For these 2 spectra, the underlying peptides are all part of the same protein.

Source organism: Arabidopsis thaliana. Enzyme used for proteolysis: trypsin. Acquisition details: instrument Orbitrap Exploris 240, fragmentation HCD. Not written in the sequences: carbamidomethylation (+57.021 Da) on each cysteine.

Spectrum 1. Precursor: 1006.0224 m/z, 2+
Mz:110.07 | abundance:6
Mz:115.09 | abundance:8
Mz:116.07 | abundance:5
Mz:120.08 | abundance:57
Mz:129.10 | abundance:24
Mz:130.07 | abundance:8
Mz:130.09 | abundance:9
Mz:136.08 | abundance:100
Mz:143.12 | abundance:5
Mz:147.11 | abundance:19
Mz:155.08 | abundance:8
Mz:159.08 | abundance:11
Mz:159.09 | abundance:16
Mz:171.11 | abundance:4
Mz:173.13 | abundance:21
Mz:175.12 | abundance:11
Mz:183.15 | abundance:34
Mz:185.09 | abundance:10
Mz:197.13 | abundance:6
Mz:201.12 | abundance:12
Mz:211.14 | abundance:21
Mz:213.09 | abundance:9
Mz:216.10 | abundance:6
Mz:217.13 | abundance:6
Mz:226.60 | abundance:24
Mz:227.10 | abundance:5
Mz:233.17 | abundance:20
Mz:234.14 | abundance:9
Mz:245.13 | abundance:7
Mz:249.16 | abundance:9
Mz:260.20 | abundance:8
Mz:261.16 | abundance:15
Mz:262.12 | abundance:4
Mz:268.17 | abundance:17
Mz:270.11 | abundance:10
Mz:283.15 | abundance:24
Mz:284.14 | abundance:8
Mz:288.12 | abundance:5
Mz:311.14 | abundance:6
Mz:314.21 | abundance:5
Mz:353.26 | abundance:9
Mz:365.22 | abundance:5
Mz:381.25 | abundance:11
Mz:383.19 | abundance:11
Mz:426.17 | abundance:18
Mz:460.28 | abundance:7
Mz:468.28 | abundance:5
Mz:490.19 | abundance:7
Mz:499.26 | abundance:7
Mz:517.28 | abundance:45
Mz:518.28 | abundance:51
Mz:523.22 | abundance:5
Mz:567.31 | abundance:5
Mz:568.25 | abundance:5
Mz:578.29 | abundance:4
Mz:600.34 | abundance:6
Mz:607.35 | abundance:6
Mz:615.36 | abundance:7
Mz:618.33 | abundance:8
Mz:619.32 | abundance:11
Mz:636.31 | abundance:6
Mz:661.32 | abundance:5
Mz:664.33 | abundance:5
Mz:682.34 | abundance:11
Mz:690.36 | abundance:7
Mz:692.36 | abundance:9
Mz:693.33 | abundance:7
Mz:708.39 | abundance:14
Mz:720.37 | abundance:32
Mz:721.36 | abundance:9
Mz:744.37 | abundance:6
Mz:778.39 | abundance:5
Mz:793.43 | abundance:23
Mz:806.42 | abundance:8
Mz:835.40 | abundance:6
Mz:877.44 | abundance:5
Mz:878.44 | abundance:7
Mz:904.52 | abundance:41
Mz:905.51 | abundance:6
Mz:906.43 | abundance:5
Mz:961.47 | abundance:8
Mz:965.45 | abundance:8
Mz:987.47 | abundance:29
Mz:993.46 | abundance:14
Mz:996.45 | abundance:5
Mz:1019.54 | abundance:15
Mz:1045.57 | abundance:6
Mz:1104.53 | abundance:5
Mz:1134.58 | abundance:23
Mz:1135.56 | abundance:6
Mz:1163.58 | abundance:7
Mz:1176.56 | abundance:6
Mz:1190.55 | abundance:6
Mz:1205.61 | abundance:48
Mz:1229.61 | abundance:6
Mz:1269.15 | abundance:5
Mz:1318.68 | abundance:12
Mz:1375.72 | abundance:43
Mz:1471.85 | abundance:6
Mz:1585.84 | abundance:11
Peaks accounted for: 120.08 immonium F | 129.10 y1-H2O | 130.09 y1-NH3 | 136.08 immonium Y | 147.11 y1 | 260.20 y2 | 268.17 int. PLG | 283.15 a2 | 311.14 b2 | 381.25 int. PLGL | 426.17 b3 | 460.28 y4 | 523.22 b4 | 567.31 int. PLGLAD | 607.35 y5 | 636.31 b5 | 693.33 b6 | 708.39 y6 | 793.43 y15++ | 806.42 b7 | 877.44 b8 | 904.52 y8 | 1019.54 y9 | 1134.58 y10 | 1205.61 y11 | 1318.68 y12 | 1375.72 y13 | 1585.84 y15
Proposed sequence: YFDPLGLADDPVTFAELK - fairly confident

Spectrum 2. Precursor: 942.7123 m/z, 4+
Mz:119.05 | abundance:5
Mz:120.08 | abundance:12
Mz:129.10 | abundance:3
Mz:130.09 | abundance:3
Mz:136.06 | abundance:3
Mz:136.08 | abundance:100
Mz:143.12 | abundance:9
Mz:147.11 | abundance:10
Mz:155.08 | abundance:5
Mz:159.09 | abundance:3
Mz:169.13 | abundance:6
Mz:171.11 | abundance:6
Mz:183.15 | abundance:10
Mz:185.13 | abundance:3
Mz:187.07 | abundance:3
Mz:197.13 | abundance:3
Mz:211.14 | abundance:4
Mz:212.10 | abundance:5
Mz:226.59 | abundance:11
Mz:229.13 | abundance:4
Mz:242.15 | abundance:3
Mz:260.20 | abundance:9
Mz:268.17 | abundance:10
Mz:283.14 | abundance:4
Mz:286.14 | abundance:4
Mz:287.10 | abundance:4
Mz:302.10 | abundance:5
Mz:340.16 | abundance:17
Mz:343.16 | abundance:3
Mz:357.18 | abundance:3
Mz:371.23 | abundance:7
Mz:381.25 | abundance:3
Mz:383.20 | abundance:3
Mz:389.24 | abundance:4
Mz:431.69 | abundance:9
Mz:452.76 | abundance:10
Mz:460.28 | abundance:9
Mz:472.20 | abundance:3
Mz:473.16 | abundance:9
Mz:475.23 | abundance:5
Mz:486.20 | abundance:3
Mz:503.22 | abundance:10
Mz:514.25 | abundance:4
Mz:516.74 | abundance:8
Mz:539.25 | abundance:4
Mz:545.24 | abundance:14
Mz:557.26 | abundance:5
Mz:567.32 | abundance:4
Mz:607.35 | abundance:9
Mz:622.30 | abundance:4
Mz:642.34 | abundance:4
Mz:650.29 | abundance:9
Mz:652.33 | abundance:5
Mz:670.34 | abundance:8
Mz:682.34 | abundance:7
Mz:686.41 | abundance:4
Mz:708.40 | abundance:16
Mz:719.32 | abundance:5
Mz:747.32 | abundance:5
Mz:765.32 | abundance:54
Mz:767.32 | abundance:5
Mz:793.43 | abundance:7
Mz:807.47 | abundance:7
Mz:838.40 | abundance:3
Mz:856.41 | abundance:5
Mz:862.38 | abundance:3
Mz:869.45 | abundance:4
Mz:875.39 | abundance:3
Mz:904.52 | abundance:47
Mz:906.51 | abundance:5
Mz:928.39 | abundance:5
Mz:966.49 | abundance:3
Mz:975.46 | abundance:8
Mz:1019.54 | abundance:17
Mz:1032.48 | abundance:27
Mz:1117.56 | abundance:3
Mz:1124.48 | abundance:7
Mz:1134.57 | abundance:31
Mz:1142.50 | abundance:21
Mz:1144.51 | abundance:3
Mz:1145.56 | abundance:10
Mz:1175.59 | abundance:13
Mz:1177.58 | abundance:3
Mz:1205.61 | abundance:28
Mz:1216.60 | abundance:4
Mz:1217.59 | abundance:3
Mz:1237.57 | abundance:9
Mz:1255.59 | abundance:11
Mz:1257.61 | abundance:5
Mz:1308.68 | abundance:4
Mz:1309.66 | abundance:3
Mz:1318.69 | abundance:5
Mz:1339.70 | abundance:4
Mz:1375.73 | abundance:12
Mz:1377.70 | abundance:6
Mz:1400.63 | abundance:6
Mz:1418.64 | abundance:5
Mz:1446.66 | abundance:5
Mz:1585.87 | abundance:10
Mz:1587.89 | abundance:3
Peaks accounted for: 120.08 immonium F | 129.10 y1-H2O | 130.09 y1-NH3 | 136.08 immonium Y | 143.12 int. GL-CO | 147.11 y1 | 155.08 int. PG | 169.13 int. PV-CO | 171.11 int. GL | 183.15 int. PL-CO | 185.13 int. LA | 187.07 int. GE | 197.13 int. PV | 211.14 int. PL | 212.10 int. PGG | 242.15 int. GLA | 260.20 y2 | 268.17 int. PLG | 286.14 b3 | 287.10 int. GND | 302.10 int. ADD | 340.16 int. PGGQ | 343.16 int. NDL | 357.18 int. GLAD | 371.23 y3-H2O | 381.25 int. PLGL | 383.20 int. DPLG | 389.24 y3 | 452.76 y8++ | 460.28 y4 | 514.25 b5 | 567.32 int. PLGLAD | 607.35 y5 | 650.29 int. PGGQYF | 652.33 b7-H2O | 670.34 b7 | 708.40 y6 | 793.43 y15++ | 807.47 y7 | 838.40 b9-H2O | 856.41 b9 | 904.52 y8 | 1019.54 y9 | 1117.56 y10-NH3 | 1124.48 b12-H2O | 1134.57 y10 | 1142.50 b12 | 1175.59 y22++ | 1205.61 y11 | 1237.57 b13-H2O | 1255.59 b13 | 1318.69 y12 | 1375.73 y13 | 1400.63 b14-H2O | 1418.64 b14 | 1585.87 y15
Proposed sequence: IN[Deamidated]GLDGVGEGNDLYPGGQYFDPLGLADDPVTFAELK - fairly confident

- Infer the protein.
  Chlorophyll a-b binding protein 3, chloroplastic (LHCB3, Q9S7M0).

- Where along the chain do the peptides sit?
  INGLDGVGEGNDLYPGGQYFDPLGLADDPVTFAELK (175-210), YFDPLGLADDPVTFAELK (193-210).

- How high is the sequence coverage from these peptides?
  14% of the sequence (36 out of 265 residues).